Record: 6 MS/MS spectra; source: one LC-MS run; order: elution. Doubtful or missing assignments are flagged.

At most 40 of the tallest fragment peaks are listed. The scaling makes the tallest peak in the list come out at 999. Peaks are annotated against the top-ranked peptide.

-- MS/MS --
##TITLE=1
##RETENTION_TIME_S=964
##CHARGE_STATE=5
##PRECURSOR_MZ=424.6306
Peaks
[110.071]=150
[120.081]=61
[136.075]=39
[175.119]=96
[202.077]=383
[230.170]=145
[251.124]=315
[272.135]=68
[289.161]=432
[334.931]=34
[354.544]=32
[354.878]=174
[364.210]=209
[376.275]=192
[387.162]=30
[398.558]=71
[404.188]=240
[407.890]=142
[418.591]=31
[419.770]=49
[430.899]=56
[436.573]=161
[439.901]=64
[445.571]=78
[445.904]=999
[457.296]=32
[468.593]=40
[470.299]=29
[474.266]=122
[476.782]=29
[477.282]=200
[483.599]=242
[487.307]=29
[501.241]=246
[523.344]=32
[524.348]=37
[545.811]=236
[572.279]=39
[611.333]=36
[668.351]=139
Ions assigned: b(7)+++ (445.90), y(2) (289.16), y(4)++ (251.12), y(4) (501.24), b(8)+++ (483.60), y(3) (404.19), b(5)++ (545.81), b(5)+++ (364.21), b(4)++ (477.28), imm. H (110.07), cleaved tag (230.17), b(6)+++ (407.89), b(7)++ (668.35), y(1) (175.12), y(2)-NH3 (272.14), b(3)++ (419.77), y(5) (572.28), b(6)++ (611.33), y(3)-NH3 (387.16)
Potential peptides:
* (tmt)-NHK(tmt)DHMNLVAPN(deam)NR [very high]
Explained intensity: 70%; Bond coverage: 11 of 13; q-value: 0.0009

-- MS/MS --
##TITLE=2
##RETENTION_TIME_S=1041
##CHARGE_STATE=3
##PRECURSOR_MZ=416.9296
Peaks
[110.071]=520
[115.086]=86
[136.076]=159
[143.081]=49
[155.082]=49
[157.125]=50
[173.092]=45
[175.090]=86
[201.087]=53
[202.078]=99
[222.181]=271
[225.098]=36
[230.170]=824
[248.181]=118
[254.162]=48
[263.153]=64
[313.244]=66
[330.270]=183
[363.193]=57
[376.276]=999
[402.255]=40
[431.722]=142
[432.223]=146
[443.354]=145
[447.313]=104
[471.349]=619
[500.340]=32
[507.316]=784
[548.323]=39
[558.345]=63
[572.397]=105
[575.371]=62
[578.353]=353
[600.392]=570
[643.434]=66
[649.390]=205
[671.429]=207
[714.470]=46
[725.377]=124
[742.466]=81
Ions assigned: y(1) (376.28), cleaved tag (230.17), y(2) (507.32), b(2) (471.35), b(3) (600.39), y(3) (578.35), b(4) (671.43), y(4) (649.39), a(1) (330.27), a(2) (443.35), a(3) (572.40), int. AA-CO (115.09), b(5) (742.47), a(4) (643.43), int. EA (201.09), int. AA (143.08), y(2)++ (254.16), a(5) (714.47), int. EA-CO (173.09)
Potential peptides:
* K(tmt)LEAAMK(tmt) [moderate]

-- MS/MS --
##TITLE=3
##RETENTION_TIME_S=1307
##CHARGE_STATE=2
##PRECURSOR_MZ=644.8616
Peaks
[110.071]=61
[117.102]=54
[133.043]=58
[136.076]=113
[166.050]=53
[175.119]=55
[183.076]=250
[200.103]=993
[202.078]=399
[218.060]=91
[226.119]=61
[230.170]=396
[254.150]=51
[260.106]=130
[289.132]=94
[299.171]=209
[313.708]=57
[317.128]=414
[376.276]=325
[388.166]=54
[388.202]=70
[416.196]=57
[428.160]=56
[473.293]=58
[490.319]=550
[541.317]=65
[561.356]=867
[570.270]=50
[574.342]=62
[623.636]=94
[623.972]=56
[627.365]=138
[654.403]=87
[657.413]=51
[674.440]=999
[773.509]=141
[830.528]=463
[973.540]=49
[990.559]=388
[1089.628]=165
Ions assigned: y(4) (674.44), b(2) (200.10), y(3) (561.36), y(2) (490.32), y(6) (830.53), int. VC(cam)G (317.13), cleaved tag (230.17), y(7) (990.56), y(1) (376.28), b(2)-NH3 (183.08), b(3) (299.17), y(8) (1089.63), y(5) (773.51), int. VC(cam) (260.11), int. C(cam)G (218.06), y(2)-NH3 (473.29), imm. C(cam) (133.04), int. VC(cam)GV (416.20), int. QVC(cam) (388.17), y(4)-NH3 (657.41), y(7)-NH3 (973.54)
Potential peptides:
* AQVC(cam)GVLANK(tmt) [high]
Explained intensity: 80%; Bond coverage: 8 of 9; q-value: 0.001

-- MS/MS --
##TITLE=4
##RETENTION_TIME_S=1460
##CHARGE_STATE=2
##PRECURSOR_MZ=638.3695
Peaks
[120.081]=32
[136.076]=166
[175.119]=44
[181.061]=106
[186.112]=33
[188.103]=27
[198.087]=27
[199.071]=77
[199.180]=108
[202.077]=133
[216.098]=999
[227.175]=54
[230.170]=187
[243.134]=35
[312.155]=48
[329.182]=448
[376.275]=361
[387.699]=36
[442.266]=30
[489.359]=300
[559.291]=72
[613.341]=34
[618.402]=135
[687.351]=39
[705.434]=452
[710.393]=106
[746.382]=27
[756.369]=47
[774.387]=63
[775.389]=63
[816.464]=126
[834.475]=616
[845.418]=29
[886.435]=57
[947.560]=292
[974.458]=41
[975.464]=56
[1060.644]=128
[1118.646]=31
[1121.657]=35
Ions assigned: b(2) (216.10), y(5) (834.48), y(4) (705.43), b(3) (329.18), y(1) (376.28), y(2) (489.36), y(6) (947.56), cleaved tag (230.17), y(3) (618.40), y(7) (1060.64), y(5)-H2O (816.46), int. LI-CO (199.18), b(2)-NH3 (199.07), int. LI (227.18), b(3)-NH3 (312.16), int. IE (243.13), b(4) (442.27), a(2) (188.10), b(2)-H2O (198.09)
Potential peptides:
* SQLIESEIK(tmt) [very high]
Explained intensity: 78%; Bond coverage: 7 of 8; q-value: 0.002

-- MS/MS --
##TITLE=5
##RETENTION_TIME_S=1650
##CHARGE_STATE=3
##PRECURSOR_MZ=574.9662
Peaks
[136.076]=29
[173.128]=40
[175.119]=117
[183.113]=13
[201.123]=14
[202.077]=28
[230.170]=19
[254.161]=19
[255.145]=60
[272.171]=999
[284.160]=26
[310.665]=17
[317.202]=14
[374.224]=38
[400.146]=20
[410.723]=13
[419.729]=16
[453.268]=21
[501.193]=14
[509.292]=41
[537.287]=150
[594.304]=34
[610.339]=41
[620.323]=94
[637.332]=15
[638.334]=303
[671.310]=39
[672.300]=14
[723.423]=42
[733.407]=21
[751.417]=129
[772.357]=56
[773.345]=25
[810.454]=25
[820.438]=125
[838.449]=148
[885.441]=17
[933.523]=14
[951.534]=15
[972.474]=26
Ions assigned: y(2) (272.17), b(4) (638.33), b(3) (537.29), b(6) (838.45), b(5) (751.42), b(6)-H2O (820.44), y(1) (175.12), b(4)-H2O (620.32), y(2)-NH3 (255.15), y(7) (772.36), a(5) (723.42), a(3) (509.29), a(4) (610.34), int. LS-CO (173.13), y(6)-H2O (671.31), b(2) (374.22), imm. Y (136.08), y(9) (972.47), int. SLT(-h2o) (284.16), a(6) (810.45), b(5)-H2O (733.41), cleaved tag (230.17), y(2)-H2O (254.16), y(8) (885.44), b(7) (951.53), int. LS (201.12), y(6)-NH3 (672.30), b(1) (317.20), b(7)-H2O (933.52), int. LS-H2O (183.11)
Potential peptides:
* (tmt)-SGYTLSLT(-h2o)NTSDPR [very low]
* (tmt)-SGYTLSLTNT(-h2o)SDPR [very low]
* (tmt)-SGYTLSLTNTS(-h2o)DPR [very low]
* (tmt)-SGYTLSLTNTSD(-h2o)PR [very low]
Too few site-determining ions to place the modification firmly.

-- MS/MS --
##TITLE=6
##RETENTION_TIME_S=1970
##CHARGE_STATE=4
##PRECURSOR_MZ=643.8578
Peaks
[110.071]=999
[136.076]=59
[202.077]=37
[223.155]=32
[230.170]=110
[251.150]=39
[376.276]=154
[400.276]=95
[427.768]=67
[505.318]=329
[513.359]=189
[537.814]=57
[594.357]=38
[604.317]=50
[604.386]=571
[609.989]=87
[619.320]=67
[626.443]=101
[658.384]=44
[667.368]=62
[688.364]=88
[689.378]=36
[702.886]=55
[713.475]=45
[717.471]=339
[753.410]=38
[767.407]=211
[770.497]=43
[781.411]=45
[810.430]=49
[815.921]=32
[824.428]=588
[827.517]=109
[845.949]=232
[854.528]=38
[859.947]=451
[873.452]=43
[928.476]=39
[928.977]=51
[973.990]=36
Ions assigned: imm. H (110.07), y(3) (604.39), y(4) (717.47), y(2) (505.32), b(3) (513.36), y(1) (376.28), cleaved tag (230.17), b(7) (827.52), b(4) (626.44), b(2) (400.28), y(10)++ (688.36), y(5)++ (427.77), b(17)++ isotope (928.98), b(5) (713.48), y(12)++ (781.41), y(14)++ (873.45), b(6) (770.50), int. HL (251.15), b(17)++ (928.48), y(5) (854.53), y(17)++ (973.99), y(13)-H2O++ (815.92), int. HL-CO (223.16)
Potential peptides:
* (tmt)-GIILSGGPSSVNAENAHLVEK(tmt), carrying a sodium ion in place of a proton (+21.982 Da) at an undetermined site [high]

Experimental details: The sample was obtained from Chryseobacterium sp. P567. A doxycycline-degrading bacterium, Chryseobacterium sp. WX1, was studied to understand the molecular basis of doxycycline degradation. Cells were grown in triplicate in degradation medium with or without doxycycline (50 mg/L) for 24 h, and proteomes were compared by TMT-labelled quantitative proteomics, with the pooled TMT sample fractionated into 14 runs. Sample details: strain: WX1; material: cells; time: 24 h; medium: doxycycline degradation medium. Digest: trypsin. MS2 spectra: HCD, acquired on Orbitrap Exploris 480.